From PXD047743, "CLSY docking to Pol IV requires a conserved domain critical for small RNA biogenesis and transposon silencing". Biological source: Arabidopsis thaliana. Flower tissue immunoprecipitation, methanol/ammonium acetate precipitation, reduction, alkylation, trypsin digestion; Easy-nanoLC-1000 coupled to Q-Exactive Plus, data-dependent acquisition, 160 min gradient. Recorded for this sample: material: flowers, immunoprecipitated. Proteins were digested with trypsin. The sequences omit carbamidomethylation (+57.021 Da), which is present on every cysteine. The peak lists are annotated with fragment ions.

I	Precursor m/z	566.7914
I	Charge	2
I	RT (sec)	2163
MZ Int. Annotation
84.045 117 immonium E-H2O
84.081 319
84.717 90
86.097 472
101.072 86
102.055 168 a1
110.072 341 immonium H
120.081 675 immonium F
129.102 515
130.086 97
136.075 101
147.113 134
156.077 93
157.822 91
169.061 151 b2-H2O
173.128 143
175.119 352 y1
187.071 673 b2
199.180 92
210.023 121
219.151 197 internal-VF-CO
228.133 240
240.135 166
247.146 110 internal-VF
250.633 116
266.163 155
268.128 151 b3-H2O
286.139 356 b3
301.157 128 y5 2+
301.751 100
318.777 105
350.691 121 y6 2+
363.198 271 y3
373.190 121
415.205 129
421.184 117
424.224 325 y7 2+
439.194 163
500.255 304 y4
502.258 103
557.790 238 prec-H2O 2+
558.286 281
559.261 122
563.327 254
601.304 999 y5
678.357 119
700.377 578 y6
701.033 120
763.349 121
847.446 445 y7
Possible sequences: {"EGVFVTHSTR": "very strong"}
PTMs: none | Theoretical neutral mass: 1131.5673 Da | Explained intensity: 58% | Cleavages seen: 7 of 9 | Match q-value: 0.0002 | Precursor neutral mass: 1131.568 Da | Stretches of unproven order: E1-G2, S8-T9